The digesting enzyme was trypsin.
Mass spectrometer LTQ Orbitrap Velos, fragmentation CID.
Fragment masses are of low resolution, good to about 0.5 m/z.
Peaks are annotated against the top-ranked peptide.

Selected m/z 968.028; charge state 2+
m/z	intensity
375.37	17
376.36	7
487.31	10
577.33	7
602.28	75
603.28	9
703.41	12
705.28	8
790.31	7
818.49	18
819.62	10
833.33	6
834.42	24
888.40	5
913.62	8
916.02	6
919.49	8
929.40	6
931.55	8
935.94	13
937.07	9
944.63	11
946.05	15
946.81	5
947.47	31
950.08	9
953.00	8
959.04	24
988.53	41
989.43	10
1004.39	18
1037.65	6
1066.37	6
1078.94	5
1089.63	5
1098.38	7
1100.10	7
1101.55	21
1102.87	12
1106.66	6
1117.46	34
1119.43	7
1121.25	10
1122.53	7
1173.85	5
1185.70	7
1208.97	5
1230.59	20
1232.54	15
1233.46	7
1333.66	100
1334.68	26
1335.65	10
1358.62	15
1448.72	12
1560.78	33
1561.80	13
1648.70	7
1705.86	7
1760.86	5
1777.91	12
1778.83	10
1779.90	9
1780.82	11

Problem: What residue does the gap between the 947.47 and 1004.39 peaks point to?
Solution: The gap comes to 56.92. The residue that fits is glycine (G), residue mass 57.02.

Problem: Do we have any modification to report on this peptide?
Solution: Yes; a TMT 6/10/11-plex tag on the N-terminus.

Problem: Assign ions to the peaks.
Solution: y3 at 375.37, y5 at 577.33, y6 at 705.28, y7 at 818.49, y8 at 931.55, y9 at 988.53, y10 at 1101.55, y11 at 1232.54, y12 at 1333.66, y13 at 1448.72, y14 at 1561.80, y15 at 1648.70, b3 at 487.31, b4 at 602.28, b5 at 703.41, b6 at 834.42, b7 at 947.47, b8 at 1004.39, b9 at 1117.46, b10 at 1230.59, b11 at 1358.62, b13 at 1560.78, b15 at 1760.86, b7-H2O at 929.40, a7 at 919.49, a9 at 1089.63, precursor-H2O²⁺ at 959.04, b4+i at 603.28, y7+i at 819.62, y9+i at 989.43, y11+i at 1233.46, y12+i at 1334.68

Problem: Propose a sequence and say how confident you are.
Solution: [+229.1629]-GSLDTMLGLLQSDLSR [confident]

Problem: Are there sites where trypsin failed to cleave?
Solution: No, none.

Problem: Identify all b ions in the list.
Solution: b3, b4, b5, b6, b7, b8, b9, b10, b11, b13 and b15.

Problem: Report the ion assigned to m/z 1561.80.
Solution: Peak at m/z 1561.80, assigned y14: the last 14 residues (LDTMLGLLQSDLSR), charge 1+.

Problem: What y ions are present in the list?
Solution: y3, y5, y6, y7, y8, y9, y10, y11, y12, y13, y14 and y15.